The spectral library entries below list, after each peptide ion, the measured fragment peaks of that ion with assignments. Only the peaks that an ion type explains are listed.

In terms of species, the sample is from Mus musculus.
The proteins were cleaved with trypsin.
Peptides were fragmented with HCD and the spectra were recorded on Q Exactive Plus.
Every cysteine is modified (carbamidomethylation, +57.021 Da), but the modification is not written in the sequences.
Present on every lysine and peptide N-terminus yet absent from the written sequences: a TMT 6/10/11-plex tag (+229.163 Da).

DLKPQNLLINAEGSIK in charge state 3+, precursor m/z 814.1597
230.169 = 85.35% whole tag
345.196 = 18.70% b1
376.274 = 72.31% y1
408.272 = 19.32% b3 2+
489.358 = 24.44% y2
520.827 = 13.46% b5 2+
576.390 = 10.44% y3
577.848 = 85.11% b6 2+
625.385 = 12.63% b7-H2O 2+
633.411 = 40.16% y4
634.389 = 100.00% b7 2+
690.932 = 75.20% b8 2+
747.474 = 25.00% b9 2+
762.453 = 26.61% y5
804.494 = 17.90% b10 2+
808.486 = 10.40% precursor-NH3 3+
833.490 = 19.07% y6
840.012 = 8.76% b11 2+
947.532 = 34.52% y7
1060.616 = 18.07% y8
Certainty: 0.99

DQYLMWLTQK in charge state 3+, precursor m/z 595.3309
104.053 = 10.79% immonium M
136.075 = 9.84% immonium Y
159.091 = 100.00% immonium W
187.144 = 2.22% internal-LT-CO
215.138 = 2.62% internal-LT
230.170 = 21.80% whole tag
244.157 = 2.73% y2-NH3 2+
290.131 = 3.69% internal-MW-CO
303.194 = 2.99% y3 2+
318.126 = 3.02% internal-MW
345.196 = 7.65% b1
376.275 = 40.58% y1
445.259 = 4.14% a2
473.254 = 24.93% b2
487.306 = 10.72% y2-NH3
504.333 = 22.77% y2
587.368 = 2.52% y3-H2O
605.380 = 44.14% y3
608.322 = 13.07% a3
636.317 = 44.51% b3
700.454 = 3.84% y4-H2O
718.464 = 10.26% y4
721.407 = 9.95% a4
749.400 = 53.42% b4
852.445 = 4.03% a5
880.440 = 41.04% b5
904.546 = 2.87% y5
1038.522 = 2.79% a6
1066.519 = 4.23% b6
Certainty: 0.99

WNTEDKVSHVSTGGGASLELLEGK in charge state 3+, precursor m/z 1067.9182
110.071 = 8.93% immonium H
225.097 = 5.65% internal-SH
230.169 = 100.00% whole tag
376.274 = 14.23% y1
388.253 = 8.04% a1
416.248 = 16.86% b1
433.296 = 54.13% y2
530.291 = 8.54% b2
562.338 = 27.31% y3
616.835 = 10.84% b6 2+
666.371 = 11.83% b7 2+
675.421 = 21.71% y4
709.885 = 15.07% b8 2+
760.380 = 6.01% b4
769.408 = 8.47% b9-H2O 2+
778.414 = 41.49% b9 2+
788.504 = 17.71% y5
827.947 = 23.02% b10 2+
862.958 = 6.10% b11-NH3 2+
871.464 = 7.66% b11 2+
875.405 = 30.45% b5
917.547 = 11.70% y6
1007.517 = 6.33% b15 2+
1030.630 = 5.80% y7
1062.243 = 13.34% precursor-NH3 3+
1117.662 = 9.54% y8
1164.164 = 7.57% y19 2+
1207.616 = 8.70% b19 2+
1359.765 = 7.14% y12
1460.810 = 6.42% y13
1547.843 = 15.41% y14
Certainty: 0.99

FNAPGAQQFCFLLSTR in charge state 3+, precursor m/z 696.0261
101.071 = 18.07% immonium Q
120.080 = 56.35% immonium F
133.042 = 11.19% immonium C(cam)
155.081 = 14.40% internal-PG
158.092 = 9.29% y1-NH3
175.118 = 26.12% y1
200.102 = 9.28% internal-AQ
226.117 = 11.83% internal-APG
230.169 = 24.54% whole tag
257.123 = 9.32% internal-QQ
276.165 = 11.41% y2
280.110 = 14.56% internal-FC-CO
308.105 = 21.36% internal-FC
354.175 = 16.04% internal-PGAQ
363.197 = 33.45% y3
377.237 = 12.50% b1
421.189 = 12.25% internal-CFL
476.280 = 28.52% y4
491.279 = 52.10% b2
534.321 = 30.81% a3
562.316 = 100.00% b3
589.364 = 21.81% y5
716.389 = 64.75% b5
736.431 = 25.93% y6
759.430 = 20.12% a6
787.425 = 40.11% b6
896.460 = 33.08% y7
915.483 = 18.59% b7
1043.530 = 35.42% precursor 2+
1171.586 = 11.15% y9
Certainty: 0.99